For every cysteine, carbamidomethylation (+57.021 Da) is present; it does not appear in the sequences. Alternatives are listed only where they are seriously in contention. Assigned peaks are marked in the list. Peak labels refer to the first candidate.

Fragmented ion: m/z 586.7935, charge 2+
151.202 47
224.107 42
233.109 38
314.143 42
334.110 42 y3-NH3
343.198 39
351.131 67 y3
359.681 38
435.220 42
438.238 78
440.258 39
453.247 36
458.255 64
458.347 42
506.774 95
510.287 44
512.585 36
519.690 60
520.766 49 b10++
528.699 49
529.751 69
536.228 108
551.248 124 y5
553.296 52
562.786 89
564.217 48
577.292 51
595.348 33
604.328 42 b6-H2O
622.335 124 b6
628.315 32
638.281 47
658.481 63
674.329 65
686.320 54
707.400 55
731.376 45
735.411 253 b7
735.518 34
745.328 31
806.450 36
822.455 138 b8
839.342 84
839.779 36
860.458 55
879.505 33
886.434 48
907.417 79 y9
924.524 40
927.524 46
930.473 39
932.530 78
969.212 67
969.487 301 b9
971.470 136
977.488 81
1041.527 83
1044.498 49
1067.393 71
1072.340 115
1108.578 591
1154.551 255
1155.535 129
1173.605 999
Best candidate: HKGEGILSM[Oxidation]AN (99%)
Molecular formula: C48H81N15O17S | Monoisotopic mass: 1171.5656 Da | Explained intensity: 20% | Bonds covered: 6 of 10 | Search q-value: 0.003 | Observed mass: 1171.572 Da | Specificity: one end was not made by the enzyme | Residues the ladder does not order: H1-K2, G3-I6

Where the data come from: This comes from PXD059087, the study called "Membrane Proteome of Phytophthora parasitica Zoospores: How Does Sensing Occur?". The sample is from Phytophthora nicotianae. Sample conditions: material: zoospore flagella membrane fraction; time: zoospore stage; medium: V8 liquid medium, then 2% water agar for 7 days, zoospores released in water; extract: membrane-enriched (Mem-PER), SDS-PAGE gel band in-gel tryptic digest. Proteolytic enzyme: trypsin. Instrument | timsTOF Pro.